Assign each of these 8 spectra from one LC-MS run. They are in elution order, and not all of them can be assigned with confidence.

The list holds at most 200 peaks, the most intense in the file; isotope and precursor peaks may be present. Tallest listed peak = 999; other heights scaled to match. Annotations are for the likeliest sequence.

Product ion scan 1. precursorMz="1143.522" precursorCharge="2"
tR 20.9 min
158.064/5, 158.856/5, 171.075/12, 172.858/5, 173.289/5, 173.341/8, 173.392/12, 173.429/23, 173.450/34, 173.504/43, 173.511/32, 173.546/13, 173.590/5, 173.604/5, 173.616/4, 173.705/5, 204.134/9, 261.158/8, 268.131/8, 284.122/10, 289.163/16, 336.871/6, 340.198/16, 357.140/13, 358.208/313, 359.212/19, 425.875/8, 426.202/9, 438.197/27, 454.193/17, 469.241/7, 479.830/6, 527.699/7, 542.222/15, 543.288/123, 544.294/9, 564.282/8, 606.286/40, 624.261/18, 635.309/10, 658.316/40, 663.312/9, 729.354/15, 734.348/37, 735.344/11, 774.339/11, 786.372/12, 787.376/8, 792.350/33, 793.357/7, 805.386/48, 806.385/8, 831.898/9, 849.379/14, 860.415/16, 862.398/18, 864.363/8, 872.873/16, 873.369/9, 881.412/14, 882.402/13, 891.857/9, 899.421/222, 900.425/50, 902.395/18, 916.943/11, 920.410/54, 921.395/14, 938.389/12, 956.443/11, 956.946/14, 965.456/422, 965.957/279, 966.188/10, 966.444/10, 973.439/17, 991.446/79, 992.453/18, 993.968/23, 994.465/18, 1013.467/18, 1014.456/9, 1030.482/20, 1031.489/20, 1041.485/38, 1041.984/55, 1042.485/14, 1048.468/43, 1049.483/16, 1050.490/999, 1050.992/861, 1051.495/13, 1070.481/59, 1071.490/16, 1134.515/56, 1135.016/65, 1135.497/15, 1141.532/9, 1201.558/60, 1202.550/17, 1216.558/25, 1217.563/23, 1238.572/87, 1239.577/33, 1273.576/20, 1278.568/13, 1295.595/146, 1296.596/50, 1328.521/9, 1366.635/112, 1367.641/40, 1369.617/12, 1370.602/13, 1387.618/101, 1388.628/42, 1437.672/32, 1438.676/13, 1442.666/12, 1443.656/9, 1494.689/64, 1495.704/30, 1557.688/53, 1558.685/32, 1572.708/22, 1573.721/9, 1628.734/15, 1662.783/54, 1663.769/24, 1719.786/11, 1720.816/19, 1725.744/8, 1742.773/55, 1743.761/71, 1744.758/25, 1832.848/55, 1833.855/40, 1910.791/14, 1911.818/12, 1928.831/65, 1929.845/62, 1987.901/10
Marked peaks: -
Peptide call: none found

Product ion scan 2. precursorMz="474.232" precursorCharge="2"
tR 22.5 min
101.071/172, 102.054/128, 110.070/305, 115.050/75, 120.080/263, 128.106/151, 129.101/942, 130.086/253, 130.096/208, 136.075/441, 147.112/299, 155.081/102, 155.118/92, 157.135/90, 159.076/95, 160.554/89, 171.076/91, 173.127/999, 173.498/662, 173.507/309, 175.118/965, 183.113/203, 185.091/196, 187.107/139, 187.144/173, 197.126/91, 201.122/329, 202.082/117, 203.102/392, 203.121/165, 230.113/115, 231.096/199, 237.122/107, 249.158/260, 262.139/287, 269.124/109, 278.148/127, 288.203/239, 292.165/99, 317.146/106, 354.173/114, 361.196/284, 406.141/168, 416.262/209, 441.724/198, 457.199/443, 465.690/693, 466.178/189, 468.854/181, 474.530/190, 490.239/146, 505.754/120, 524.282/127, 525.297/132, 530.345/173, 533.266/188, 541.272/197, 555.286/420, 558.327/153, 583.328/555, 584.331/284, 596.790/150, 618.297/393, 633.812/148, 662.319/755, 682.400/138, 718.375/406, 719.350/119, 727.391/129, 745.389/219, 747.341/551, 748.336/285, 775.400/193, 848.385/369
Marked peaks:
| m/z | ion |
|---|---|
| 101.071 | Imm-Q |
| 102.054 | Imm-E |
| 173.127 | a2 |
| 175.118 | y1 |
| 183.113 | b2-H2O |
| 201.122 | b2 |
| 361.196 | y2 |
| 490.239 | y3 |
| 618.297 | y4 |
| 747.341 | y5 |
| 848.385 | y6 |
Peptide call: VTEQEWR
Posterior probability: 95%

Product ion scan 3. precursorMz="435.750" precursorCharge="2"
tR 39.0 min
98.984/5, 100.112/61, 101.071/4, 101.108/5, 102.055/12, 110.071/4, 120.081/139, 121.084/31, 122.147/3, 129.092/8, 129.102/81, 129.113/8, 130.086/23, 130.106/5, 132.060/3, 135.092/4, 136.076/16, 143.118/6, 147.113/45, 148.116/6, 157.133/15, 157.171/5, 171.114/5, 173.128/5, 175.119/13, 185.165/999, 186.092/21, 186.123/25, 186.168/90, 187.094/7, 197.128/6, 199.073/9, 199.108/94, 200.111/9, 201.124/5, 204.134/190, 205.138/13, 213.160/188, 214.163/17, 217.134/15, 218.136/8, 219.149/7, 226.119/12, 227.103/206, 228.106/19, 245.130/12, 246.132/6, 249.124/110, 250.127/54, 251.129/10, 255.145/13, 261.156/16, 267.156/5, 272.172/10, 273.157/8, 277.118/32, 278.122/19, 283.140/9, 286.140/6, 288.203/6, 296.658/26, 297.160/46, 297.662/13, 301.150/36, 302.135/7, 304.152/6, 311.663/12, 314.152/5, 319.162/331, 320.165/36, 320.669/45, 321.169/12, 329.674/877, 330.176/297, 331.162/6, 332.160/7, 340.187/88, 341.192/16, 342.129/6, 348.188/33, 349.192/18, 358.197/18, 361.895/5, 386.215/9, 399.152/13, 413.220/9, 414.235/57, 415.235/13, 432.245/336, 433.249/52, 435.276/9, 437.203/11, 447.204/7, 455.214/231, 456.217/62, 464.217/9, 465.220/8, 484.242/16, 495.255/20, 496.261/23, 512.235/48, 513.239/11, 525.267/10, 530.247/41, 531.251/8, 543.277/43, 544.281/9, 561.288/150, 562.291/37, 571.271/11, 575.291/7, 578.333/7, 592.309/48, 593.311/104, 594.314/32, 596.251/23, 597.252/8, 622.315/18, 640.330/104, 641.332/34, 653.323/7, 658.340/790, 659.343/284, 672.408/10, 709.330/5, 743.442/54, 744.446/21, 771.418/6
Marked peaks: -
Peptide call: unassigned

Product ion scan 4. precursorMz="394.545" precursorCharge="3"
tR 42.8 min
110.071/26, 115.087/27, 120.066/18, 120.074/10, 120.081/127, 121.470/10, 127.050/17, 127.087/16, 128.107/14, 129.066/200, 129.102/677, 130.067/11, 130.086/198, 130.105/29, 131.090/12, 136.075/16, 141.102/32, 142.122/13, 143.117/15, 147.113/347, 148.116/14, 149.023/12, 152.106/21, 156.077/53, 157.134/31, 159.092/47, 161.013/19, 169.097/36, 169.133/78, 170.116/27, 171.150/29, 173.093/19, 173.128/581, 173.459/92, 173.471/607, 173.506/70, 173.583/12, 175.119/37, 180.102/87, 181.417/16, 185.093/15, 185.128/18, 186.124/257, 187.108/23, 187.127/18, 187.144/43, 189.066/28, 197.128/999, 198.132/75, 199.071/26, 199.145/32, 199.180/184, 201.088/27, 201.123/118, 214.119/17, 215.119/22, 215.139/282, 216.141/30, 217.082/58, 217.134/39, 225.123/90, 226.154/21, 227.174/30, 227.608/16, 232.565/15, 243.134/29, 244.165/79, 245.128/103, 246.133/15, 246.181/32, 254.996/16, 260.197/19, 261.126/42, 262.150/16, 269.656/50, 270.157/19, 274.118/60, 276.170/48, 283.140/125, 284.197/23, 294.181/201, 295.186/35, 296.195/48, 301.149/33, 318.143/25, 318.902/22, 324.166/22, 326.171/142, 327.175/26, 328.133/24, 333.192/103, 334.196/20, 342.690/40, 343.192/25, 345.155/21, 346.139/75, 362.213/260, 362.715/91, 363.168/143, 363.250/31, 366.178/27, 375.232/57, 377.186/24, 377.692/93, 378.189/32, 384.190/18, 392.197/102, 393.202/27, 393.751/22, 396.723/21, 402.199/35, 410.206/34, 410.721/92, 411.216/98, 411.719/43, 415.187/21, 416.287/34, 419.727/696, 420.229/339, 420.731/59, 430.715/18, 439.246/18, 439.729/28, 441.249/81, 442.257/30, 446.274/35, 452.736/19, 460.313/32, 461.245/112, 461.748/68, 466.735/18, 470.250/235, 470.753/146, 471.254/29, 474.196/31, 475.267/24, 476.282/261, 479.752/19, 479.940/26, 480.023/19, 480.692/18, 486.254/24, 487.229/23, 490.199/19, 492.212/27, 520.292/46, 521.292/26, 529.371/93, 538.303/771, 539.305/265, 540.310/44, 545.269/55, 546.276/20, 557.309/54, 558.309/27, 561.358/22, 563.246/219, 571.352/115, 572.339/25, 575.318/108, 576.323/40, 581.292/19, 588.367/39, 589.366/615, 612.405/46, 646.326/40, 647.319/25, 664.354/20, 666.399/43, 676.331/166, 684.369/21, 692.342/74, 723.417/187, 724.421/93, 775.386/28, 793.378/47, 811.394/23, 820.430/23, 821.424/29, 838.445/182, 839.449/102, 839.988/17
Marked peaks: -
Peptide call: no peptide assigned

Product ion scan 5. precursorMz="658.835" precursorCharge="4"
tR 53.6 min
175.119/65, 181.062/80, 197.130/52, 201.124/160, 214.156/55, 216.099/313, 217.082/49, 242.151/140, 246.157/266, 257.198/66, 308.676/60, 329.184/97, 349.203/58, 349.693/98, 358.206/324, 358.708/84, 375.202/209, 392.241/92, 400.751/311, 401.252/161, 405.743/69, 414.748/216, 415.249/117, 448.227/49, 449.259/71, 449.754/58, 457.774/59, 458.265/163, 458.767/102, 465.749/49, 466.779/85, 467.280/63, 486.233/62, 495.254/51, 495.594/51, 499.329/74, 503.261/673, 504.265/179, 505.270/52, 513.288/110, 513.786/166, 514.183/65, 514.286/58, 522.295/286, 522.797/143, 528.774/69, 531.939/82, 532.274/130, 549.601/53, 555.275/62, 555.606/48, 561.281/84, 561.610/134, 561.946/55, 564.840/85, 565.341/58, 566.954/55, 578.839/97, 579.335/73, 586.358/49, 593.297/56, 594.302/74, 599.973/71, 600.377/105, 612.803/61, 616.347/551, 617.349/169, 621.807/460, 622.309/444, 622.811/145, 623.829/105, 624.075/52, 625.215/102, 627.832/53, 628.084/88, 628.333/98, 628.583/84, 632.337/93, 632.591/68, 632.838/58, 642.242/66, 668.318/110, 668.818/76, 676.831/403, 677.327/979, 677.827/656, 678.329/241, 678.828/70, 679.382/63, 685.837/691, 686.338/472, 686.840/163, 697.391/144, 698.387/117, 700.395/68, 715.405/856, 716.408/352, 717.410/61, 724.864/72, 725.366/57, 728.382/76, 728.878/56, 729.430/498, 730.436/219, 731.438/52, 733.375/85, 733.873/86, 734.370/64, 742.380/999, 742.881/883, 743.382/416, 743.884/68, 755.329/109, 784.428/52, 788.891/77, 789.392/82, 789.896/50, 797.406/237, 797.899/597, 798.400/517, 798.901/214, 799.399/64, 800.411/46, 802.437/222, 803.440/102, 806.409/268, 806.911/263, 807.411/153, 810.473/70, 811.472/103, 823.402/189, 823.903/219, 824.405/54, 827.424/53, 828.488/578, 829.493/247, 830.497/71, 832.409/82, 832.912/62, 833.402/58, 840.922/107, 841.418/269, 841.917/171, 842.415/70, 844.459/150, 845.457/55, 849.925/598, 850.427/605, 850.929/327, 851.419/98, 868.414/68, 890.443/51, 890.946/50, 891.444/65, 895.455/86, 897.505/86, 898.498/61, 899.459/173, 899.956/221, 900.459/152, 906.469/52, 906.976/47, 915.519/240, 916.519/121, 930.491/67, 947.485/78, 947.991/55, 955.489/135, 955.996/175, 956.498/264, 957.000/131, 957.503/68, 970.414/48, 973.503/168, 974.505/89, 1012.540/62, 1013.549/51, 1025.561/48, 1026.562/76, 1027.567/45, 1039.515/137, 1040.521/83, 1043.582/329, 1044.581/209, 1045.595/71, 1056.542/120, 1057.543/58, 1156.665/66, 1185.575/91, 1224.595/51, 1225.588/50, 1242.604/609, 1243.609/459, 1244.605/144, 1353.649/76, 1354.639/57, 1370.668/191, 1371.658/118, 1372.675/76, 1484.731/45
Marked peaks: -
Peptide call: no reliable match

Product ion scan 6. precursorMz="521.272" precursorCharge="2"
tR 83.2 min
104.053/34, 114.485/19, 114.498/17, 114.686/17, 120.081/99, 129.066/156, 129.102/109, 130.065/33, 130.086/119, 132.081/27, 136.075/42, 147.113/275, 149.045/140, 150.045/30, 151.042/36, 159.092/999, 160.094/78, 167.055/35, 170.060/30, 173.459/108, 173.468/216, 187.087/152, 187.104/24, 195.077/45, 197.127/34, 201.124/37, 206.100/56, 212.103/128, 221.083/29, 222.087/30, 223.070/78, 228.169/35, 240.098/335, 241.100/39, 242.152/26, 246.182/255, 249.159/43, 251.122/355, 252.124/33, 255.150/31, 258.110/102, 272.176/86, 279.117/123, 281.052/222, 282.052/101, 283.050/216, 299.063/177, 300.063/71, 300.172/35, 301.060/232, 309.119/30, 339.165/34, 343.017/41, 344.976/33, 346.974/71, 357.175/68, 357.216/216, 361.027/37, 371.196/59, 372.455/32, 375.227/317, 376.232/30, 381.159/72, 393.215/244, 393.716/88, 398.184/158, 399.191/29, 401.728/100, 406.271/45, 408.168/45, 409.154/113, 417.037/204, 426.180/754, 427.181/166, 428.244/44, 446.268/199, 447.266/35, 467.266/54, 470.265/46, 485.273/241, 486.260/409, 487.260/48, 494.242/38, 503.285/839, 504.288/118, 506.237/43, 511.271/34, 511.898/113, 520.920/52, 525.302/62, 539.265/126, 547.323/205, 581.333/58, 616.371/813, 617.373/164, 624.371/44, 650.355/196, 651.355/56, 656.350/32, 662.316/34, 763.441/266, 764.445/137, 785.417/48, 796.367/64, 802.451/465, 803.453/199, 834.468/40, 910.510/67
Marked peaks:
| m/z | ion |
|---|---|
| 129.102 | y1-H2O |
| 130.086 | y1-NH3 |
| 147.113 | y1 |
| 159.092 | Imm-W |
| 160.094 | Imm-W isotope |
| 212.103 | a2 |
| 222.087 | b2-H2O |
| 223.070 | b2-NH3 |
| 240.098 | b2 |
| 241.100 | b2 isotope |
| 242.152 | internal LQ |
| 246.182 | y2 |
| 258.110 | internal QE |
| 300.172 | y5-NH3++ |
| 357.216 | y3-H2O |
| 371.196 | internal LQE |
| 375.227 | y3 |
| 376.232 | y3 isotope |
| 393.215 | y6-NH3++ |
| 393.716 | y6-NH3++ isotope |
| 398.184 | a3 |
| 399.191 | a3 isotope |
| 401.728 | y6++ |
| 408.168 | b3-H2O |
| 409.154 | b3-NH3 |
| 426.180 | b3 |
| 427.181 | b3 isotope |
| 470.265 | internal LQEV |
| 485.273 | y4-H2O |
| 486.260 | y4-NH3 |
| 487.260 | y4-NH3 isotope |
| 503.285 | y4 |
| 504.288 | y4 isotope |
| 511.271 | a4 |
| 539.265 | b4 |
| 616.371 | y5 |
| 617.373 | y5 isotope |
| 785.417 | y6-NH3 |
| 796.367 | b6 |
| 802.451 | y6 |
| 803.453 | y6 isotope |
Peptide call: (-17.03)-QQWLQEVK
Posterior probability: 99%

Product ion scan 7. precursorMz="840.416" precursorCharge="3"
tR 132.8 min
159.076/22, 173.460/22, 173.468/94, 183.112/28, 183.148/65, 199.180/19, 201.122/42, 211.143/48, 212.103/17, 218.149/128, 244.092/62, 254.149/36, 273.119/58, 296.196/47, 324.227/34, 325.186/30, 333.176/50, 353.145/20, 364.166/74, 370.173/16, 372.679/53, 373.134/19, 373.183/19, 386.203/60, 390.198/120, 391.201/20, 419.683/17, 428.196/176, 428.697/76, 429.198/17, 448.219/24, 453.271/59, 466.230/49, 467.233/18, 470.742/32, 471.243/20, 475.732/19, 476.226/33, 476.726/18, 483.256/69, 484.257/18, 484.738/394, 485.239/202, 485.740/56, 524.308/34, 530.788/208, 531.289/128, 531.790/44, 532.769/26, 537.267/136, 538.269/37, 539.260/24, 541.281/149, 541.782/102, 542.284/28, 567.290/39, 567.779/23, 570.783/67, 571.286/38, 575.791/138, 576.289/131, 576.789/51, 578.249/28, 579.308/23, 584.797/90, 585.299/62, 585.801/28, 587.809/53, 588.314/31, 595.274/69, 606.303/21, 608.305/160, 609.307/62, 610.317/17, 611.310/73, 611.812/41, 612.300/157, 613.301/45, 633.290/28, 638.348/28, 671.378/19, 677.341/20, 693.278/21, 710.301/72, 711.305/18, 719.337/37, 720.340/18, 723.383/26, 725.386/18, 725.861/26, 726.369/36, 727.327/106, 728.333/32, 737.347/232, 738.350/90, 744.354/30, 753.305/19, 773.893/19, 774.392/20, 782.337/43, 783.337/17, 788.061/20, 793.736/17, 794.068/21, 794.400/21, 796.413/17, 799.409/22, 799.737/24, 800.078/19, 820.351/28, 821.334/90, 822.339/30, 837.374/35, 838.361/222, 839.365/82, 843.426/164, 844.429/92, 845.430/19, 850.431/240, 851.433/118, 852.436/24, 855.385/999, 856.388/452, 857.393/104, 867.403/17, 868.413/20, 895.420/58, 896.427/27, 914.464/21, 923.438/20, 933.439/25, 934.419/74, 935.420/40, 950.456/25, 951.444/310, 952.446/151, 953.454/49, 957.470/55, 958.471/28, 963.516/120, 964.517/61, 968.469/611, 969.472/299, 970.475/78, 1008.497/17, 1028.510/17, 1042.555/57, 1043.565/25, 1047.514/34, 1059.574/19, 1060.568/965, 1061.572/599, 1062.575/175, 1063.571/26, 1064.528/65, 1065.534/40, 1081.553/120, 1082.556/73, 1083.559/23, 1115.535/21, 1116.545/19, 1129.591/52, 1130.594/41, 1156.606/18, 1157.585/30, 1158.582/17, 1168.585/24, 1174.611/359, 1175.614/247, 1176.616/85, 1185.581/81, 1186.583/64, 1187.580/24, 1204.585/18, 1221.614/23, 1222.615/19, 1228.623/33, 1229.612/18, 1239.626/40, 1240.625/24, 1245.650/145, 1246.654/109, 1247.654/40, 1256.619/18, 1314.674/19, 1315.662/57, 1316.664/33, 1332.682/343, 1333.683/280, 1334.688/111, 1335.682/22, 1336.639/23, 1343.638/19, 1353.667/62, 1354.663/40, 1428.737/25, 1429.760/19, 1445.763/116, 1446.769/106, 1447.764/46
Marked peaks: -
Peptide call: none found

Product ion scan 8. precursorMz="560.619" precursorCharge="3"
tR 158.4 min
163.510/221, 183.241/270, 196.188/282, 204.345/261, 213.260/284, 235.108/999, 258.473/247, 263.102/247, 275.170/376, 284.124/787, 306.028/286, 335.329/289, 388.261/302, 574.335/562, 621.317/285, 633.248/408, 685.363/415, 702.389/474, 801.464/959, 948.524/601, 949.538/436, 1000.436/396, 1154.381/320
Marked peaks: -
Peptide call: not identified

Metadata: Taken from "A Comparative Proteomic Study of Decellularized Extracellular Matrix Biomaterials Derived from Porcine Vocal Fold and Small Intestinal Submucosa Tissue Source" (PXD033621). Sample origin: Sus scrofa. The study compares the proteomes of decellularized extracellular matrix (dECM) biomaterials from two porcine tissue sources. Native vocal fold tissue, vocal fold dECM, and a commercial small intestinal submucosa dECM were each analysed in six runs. Sample details: material: vocal fold; treatment: native (not decellularized). Protease used: trypsin. Data acquired on Orbitrap Fusion.